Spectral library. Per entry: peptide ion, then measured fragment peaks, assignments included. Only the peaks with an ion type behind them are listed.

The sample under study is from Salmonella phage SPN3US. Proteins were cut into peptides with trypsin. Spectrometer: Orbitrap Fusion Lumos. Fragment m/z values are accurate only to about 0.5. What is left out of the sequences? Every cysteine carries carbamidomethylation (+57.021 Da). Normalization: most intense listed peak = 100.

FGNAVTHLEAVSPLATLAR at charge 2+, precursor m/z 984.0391
175.10[53%] = y1
187.13[18%] = b2-H2O
229.13[21%] = y2-NH3
319.17[47%] = b3
390.13[62%] = b4
443.24[18%] = y4-NH3
460.26[17%] = y4
461.15[18%] = a5
485.39[25%] = b9 2+
489.14[20%] = b5
572.21[18%] = b6-H2O
699.36[26%] = a7
727.34[43%] = b7
739.89[17%] = y14 2+
741.43[48%] = y7
823.49[17%] = b8-NH3
828.40[78%] = y8
840.41[43%] = b8
927.48[46%] = y9
969.45[74%] = b9
975.05[23%] = precursor-H2O 2+
998.52[72%] = y10
1127.59[100%] = y11
1128.54[18%] = y11 13C
1240.66[59%] = y12
1377.63[24%] = y13
Probability: 0.99